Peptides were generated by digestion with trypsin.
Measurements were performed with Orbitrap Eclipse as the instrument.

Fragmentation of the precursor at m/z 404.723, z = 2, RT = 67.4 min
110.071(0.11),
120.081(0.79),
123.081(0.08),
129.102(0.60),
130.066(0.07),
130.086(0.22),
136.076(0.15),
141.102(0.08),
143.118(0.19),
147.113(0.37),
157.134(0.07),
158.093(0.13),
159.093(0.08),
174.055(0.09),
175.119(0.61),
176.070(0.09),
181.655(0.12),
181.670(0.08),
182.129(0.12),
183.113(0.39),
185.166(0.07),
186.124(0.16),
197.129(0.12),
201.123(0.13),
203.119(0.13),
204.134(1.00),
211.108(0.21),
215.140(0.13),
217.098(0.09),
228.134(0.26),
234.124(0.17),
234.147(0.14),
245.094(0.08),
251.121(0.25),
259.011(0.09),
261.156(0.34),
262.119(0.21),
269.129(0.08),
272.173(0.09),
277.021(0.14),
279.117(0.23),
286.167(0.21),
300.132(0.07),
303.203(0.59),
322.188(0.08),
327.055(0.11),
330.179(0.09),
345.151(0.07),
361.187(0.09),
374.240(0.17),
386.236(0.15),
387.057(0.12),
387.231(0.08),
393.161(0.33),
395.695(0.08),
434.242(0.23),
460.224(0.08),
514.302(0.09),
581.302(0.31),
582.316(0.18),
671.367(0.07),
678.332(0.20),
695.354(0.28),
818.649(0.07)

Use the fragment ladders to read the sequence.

Since the precursor at m/z 404.723 has charge 2+, its neutral mass is 807.431 Da.

y-ion ladder, read starting at the C-terminus, from H2O plus a proton (19.018):
y1 147.113: +128.095 = K
y2 204.134: +57.021 = G
y3 303.203: +99.069 = V
y4 434.242: +131.039 = M
y6 695.354: +261.112 = possibly F + N (order not shown)
Remaining mass between the last y ion and MH+: 113.08 = L/I

That gives L{261.112}MVGK; these steps do not settle the rest. Any L could be I.

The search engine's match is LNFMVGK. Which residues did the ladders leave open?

261.112: NF, 261.111 by calculation
Total: 807.431 Da calculated, 807.431 Da from the precursor.

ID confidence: secure
Peaks accounted for: 120.081: imm F, 129.102: y1-18, 130.086: y1-17, 147.113: y1, 186.124: y2-18, 204.134: y2, 211.108: b2-17, 228.134: b2, 303.203: y3, 393.161: int. NFM, 434.242: y4, 678.332: y6-17, 695.354: y6